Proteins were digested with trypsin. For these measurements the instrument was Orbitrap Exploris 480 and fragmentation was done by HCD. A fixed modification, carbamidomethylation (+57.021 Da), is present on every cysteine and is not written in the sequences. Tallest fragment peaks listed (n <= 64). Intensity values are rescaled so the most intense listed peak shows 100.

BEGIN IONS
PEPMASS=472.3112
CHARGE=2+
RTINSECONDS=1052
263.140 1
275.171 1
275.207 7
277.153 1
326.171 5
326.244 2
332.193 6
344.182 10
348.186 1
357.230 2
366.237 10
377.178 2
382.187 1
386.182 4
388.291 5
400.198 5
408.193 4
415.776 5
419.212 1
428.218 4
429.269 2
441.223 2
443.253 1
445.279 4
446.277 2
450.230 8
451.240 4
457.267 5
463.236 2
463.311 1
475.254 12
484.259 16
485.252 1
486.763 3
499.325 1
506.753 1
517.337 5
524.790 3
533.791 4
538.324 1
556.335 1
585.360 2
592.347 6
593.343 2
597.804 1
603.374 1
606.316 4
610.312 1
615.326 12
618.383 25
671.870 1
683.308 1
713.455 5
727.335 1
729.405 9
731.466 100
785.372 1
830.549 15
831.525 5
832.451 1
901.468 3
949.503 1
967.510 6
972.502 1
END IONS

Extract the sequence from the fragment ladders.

Precursor record: m/z 472.3112 | charge 2+ | neutral mass 942.608 Da.

y ladder, starting at 19.018 for water plus a proton, read from the C-terminus:
y2 275.207: +256.189 = a gap consistent with K + K
y3 388.291: +113.084 = L/I
y4 517.337: +129.046 = E
y5 618.383: +101.046 = T
y6 731.466: +113.083 = L/I
y7 830.549: +99.083 = V
Going from the last y ion to the whole peptide (MH+): 113.07 = L/I

For the b series, read from the N-terminus and start from a proton (1.007):
b(n) 326.244: +325.237 = a gap (residues unknown)
b(n) 556.335: +230.091 = possibly E + T, or M + V (order not shown)
Mass difference, last b ion to MH+ minus H2O: 369.27 = a gap (residues unknown)

Result: LVLTEL[256.189 Da], incomplete where a mass is shown. Mass does not tell L from I, so L stands for either.

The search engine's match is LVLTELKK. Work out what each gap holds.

Gap 256.189 -> KK (256.190)
Calculated mass 942.611 Da; observed 942.608 Da.

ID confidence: 99%
Explained peaks:
mz,ion
275.207,y2
326.171,internal-LTE-H2O
326.244,b3
344.182,internal-LTE
357.230,y6-H2O²⁺
366.237,y6²⁺
388.291,y3
415.776,y7²⁺
443.253,internal-VLTE
457.267,internal-LTEL
463.311,precursor-H2O²⁺
499.325,y4-H2O
517.337,y4
538.324,b5-H2O
556.335,b5
618.383,y5
713.455,y6-H2O
731.466,y6
830.549,y7
Probable second peptide in the scan: AIYVHTHFLGGAK (3+), giving y3 275.171, y4 332.193, y5 445.279, y6 592.347, y7 729.405, y9 967.510